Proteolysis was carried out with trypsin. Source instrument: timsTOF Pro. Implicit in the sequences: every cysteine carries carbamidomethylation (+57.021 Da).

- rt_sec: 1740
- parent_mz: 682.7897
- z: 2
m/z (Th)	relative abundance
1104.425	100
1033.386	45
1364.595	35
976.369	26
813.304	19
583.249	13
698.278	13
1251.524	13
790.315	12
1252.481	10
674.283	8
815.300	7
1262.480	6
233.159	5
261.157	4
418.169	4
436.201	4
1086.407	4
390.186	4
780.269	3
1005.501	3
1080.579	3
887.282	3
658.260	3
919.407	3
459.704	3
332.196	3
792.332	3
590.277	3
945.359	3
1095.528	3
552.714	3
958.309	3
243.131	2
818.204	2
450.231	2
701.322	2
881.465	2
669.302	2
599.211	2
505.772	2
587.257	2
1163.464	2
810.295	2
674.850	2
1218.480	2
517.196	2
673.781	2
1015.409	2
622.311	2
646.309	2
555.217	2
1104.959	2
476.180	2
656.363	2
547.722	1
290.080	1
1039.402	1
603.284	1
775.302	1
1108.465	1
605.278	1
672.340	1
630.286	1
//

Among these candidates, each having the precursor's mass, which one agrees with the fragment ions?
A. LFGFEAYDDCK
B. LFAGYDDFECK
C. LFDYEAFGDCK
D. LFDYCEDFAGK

Option B: LFAGYDDFECK. Matched b and y ions per candidate: 4 for A, 11 for B, 4 for C and 4 for D.

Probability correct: 0.99
Fragment annotation:
583.249  y4
698.278  y5
813.304  y6
976.369  y7
1033.386  y8
517.196  y8++
1104.425  y9
552.714  y9++
261.157  b2
332.196  b3
1218.480  b10
418.169  y3-H2O
1086.407  y9-H2O
233.159  a2
673.781  parent-H2O++
674.283  parent-NH3++
290.080  internal EC